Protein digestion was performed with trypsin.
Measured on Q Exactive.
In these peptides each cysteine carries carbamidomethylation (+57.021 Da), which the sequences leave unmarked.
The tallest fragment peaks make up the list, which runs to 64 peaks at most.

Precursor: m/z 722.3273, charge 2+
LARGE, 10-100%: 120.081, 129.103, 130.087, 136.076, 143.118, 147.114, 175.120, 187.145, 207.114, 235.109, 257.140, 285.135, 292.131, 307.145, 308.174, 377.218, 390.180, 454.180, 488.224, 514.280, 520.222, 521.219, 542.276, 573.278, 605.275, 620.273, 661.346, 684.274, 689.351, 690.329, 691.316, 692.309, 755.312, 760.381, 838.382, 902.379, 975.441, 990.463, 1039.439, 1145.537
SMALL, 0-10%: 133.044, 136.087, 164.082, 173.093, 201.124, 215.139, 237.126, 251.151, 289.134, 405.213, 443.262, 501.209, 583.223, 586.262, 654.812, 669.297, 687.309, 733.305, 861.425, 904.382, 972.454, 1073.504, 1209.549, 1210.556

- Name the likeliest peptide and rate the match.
  AYGIHFATEM(ox)CK
Match confidence: high
Runners-up: none

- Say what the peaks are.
  y1 = 147.114, y2 = 307.145, y3 = 454.180, y4 = 583.223, y5 = 684.274, y6 = 755.312, y7 = 902.379, y8 = 1039.439, y8^2 = 520.222, y10 = 1209.549, y10^2 = 605.275, b2 = 235.109, b3 = 292.131, b4 = 405.213, b5 = 542.276, b6 = 689.351, b7 = 760.381, b8 = 861.425, b9 = 990.463, y1-18 = 129.103, y1-17 = 130.087, y2-18 = 289.134, y3-64 = 390.180, y5-64 = 620.273, y6-64 = 691.316, y7-64 = 838.382, y8-64 = 975.441, y8-64^2 = 488.224, y10-64^2 = 573.278, b9-18 = 972.454, b10-64 = 1073.504, a2 = 207.114, a4 = 377.218, a5 = 514.280, a6 = 661.346, precursor-64^2 = 690.329, int AT = 173.093, int IH = 251.151, int HF-28 = 257.140, int HF = 285.135, int GIH = 308.174, immonium F = 120.081, immonium C(cam) = 133.044, immonium Y = 136.076, y10 iso1 = 1210.556

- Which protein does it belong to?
  Methylenetetrahydrofolate reductase (NADH) 1 (MTHFR1, Q9SE60), residues 261 to 272 (shared; other genes: 1).